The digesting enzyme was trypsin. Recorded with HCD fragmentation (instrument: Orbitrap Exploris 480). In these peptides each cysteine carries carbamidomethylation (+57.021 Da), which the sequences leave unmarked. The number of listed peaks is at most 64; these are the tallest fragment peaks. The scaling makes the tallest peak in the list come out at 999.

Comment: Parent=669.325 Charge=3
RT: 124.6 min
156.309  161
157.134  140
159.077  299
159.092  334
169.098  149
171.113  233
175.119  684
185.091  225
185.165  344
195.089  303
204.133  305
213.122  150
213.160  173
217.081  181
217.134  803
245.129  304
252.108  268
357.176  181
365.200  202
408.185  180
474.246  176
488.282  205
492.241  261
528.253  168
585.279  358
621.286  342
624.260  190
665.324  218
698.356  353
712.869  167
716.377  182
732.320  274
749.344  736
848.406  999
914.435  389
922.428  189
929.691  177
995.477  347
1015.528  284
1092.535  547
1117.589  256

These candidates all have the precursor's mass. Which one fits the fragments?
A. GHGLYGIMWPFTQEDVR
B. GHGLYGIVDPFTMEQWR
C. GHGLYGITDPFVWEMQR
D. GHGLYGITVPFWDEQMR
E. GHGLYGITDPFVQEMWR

E.

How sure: 0.99
Peaks accounted for: W immonium 159.092, GL internal 171.113, y1 175.119, b2 195.089, TD internal 217.081, PF-CO internal 217.134, PF internal 245.129, b3 252.108, VQE internal 357.176, b4 365.200, y3 492.241, b5 528.253, b6 585.279, y4 621.286, b7 698.356, y5-NH3 732.320, y5 749.344, y6 848.406, b9 914.435, y7 995.477, y8 1092.535